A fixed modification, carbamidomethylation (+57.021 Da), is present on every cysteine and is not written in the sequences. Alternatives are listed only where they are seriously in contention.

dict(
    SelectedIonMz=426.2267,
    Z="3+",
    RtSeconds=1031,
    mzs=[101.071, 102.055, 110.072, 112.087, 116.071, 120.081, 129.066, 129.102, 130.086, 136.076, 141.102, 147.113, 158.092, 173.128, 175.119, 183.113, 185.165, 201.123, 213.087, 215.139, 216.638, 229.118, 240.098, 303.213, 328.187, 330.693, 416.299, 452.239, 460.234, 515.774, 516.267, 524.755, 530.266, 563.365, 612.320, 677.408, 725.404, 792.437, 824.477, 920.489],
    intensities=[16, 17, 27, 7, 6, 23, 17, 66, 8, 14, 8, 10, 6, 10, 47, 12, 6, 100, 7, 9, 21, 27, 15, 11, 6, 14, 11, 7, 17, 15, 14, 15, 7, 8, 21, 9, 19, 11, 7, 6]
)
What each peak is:
- y1+ +R, 175.119
- y2+ +K, 303.213
- y3+ +L, 416.299
- y4+ +F, 563.365
- y5+ +N, 677.408
- y6+ +D, 792.437
- y7+ +Q, 920.489
- b2+ +VE, 229.118
- y1-NH3+, 158.092
- y5-NH3++, 330.693
- y7-NH3++, 452.239
- y8-H2O++, 515.774
- y8-NH3++, 516.267
- a2+, 201.123
- immonium Q, 101.071
- immonium E, 102.055
- immonium R-NH3, 112.087
- immonium F, 120.081
Sequences that fit: {"VEQQDNFLKR": 0.99}
Formula: C55H89N17O18
Theoretical neutral mass: 1275.6571 Da
Matched intensity: 52%
Backbone bonds with an ion: 8 of 9
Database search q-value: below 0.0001
From protein: mRNA export factor GLE1 (GLE1, Q53GS7)
Residues the ladder does not order: V1-E2

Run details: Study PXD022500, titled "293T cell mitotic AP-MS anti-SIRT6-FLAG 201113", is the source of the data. Derived from Homo sapiens. Conditions of this sample: strain: HEK293T; material: cells; treatment: paclitaxel (mitotic arrest); time: mitosis; medium: DMEM with 10% fetal bovine serum; extract: anti-FLAG immunoprecipitation, in-gel digest. Digest: trypsin. Fragmentation by HCD; spectra measured on Q Exactive HF.